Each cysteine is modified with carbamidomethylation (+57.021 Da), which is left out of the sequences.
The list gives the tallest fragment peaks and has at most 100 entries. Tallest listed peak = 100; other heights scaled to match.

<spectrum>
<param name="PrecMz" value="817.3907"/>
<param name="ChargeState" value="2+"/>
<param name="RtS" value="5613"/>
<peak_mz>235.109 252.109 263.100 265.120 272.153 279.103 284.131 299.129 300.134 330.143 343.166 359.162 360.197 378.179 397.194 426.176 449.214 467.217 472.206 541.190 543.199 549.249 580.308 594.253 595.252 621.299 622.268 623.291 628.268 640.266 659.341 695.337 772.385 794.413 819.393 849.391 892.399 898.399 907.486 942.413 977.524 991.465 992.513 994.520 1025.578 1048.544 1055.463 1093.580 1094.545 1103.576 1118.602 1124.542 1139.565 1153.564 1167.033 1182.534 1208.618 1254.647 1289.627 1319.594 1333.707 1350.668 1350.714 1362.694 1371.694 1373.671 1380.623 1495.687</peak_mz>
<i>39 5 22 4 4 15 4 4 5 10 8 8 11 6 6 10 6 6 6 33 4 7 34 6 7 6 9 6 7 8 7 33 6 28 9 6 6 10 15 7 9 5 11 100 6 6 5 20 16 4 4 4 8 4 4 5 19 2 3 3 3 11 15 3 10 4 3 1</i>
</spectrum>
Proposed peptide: DFYDVSLVDGYNVK
Confidence: 99%
PTMs: none
Elemental formula: C75H108N16O25
Share of listed intensity explained: 50%
Cleavages seen: 8 of 13
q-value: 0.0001
Observed mass: 1632.767 Da
Marked peaks: 235.109 [a(2)], 263.100 [b(2)], 541.190 [b(4)], 580.308 [y(5)], 640.266 [b(5)], 695.337 [y(6)], 794.413 [y(7)], 907.486 [y(8)], 994.520 [y(9)], 1093.580 [y(10)], 1208.618 [y(11)], 1371.694 [y(12)]

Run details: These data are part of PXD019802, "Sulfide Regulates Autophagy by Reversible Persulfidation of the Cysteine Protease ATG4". The sample material stems from Arabidopsis thaliana. The digestion used trypsin. Data acquired on TripleTOF 5600.